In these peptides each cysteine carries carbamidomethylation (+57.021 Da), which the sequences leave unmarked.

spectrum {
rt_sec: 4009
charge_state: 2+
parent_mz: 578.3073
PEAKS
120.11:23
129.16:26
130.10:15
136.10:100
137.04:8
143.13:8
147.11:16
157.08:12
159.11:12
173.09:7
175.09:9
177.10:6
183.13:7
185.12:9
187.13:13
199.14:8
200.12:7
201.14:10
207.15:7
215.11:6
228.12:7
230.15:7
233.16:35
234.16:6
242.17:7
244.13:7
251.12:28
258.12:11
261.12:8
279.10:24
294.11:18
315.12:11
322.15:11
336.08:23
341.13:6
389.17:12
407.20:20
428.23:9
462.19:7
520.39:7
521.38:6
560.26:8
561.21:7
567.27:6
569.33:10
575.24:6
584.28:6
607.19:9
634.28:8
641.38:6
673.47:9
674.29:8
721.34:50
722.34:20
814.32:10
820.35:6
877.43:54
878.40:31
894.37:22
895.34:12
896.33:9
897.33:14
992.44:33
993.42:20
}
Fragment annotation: y1+ +K = 147.11; y2+ +F = 294.11; y3+ +L = 407.20; y4+ +L = 520.39; y5+ +N = 634.28; y6+ +S = 721.34; y7+ +V = 820.35; y8+ +G = 877.43; y9+ +D = 992.44; b2+ +YD = 279.10; b3+ +G = 336.08; y3-H2O+ = 389.17; b2-H2O+ = 261.12; a2+ = 251.12; precursor-H2O++ = 569.33; Imm-F = 120.11; y6+ isotope = 722.34; y8+ isotope = 878.40; y9+ isotope = 993.42
Hits:
1) YDGVSNLLFK, 99%
Mass error: +2.5 ppm | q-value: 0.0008 | Source protein: Transferrin-like domain-containing protein (A0A913YRB0) | Location: 701-710 | Precursor neutral mass: 1154.600 Da | Order not shown by the fragments: none

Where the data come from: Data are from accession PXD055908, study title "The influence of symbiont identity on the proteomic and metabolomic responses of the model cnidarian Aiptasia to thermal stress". Sample: Exaiptasia diaphana. The sample: material: host tissue fraction (symbionts removed). Digest: trypsin. Fragmentation: HCD; instrument: Orbitrap Fusion Lumos. Fragment m/z values are accurate only to about 0.5.